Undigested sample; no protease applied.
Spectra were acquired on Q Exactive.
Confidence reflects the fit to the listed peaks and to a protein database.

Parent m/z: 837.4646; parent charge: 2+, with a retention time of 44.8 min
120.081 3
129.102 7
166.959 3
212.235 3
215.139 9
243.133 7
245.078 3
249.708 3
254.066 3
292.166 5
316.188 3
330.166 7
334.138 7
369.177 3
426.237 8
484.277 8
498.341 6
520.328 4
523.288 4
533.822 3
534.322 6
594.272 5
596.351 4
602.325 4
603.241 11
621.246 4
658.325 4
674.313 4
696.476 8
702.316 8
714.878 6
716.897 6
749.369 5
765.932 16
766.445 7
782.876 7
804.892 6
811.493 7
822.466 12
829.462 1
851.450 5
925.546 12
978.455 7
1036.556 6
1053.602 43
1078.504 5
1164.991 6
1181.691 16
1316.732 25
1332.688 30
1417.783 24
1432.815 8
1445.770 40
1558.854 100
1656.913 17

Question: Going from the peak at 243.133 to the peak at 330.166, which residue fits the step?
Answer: The separation is 87.033, consistent with serine (S) at residue mass 87.032.

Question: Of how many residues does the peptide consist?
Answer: Its length is 14 residues.

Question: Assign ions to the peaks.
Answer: y4 498.34; y6 696.48; y7 811.49; y8 925.55; y9 1053.60; y10 1181.69; b2 243.13; b3 330.17; b8 978.46; b11 1332.69; b12 1445.77; b13 1558.85; b11-NH3(2+) 658.33; b12-NH3(2+) 714.88; a2 215.14; a12 1417.78; internal YK 292.17

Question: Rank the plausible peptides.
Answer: IESYKQNDVVRILP
P(correct): 0.99
Not ruled out: n/a

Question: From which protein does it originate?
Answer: E3 ubiquitin-protein ligase RNF130 (RNF130, Q86XS8), residues 268 to 281.